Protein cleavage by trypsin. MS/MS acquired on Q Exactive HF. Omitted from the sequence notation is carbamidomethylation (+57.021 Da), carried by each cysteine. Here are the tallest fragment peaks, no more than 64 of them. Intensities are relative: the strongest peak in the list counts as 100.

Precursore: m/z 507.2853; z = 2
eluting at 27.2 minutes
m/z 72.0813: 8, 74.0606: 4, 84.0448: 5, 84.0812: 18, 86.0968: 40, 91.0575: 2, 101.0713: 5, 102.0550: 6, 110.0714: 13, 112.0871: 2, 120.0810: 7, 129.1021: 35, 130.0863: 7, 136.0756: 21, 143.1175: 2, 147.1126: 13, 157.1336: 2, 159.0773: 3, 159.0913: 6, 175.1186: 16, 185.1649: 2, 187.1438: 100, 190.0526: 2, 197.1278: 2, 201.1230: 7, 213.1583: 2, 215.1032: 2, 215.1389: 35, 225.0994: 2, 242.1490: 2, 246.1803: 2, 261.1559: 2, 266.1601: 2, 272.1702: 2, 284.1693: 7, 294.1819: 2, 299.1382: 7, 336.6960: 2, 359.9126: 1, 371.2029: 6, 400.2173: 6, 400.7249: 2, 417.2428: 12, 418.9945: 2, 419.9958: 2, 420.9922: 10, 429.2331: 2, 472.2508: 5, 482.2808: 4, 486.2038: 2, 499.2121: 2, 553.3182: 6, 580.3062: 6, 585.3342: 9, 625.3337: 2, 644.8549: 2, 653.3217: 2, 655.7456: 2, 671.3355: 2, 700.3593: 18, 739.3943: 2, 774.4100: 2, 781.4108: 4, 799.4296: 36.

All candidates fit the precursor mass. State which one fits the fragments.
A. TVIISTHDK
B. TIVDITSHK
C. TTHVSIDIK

Which one? B, TIVDITSHK. Matches (b and y ions) = 3 for A, 10 for B and 1 for C.

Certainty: high, 99%
Ions assigned:
a2 187.1438
Imm-L/I 86.0968
y7 799.4296
y1-H2O 129.1021
b2 215.1389
Imm-K-NH3 84.0812
y6 700.3593
Imm-H 110.0714
y1 147.1126
y5 585.3342
Imm-V 72.0813
y1-NH3 130.0863
y2 284.1693
y7²⁺ 400.2173
y3 371.2029
y4 472.2508
a1 74.0606
y7-H2O 781.4108
IV-CO internal 185.1649
SH internal 225.0994
y2-H2O 266.1601
VD internal 215.1032
b2-H2O 197.1278
b4 429.2331
IV internal 213.1583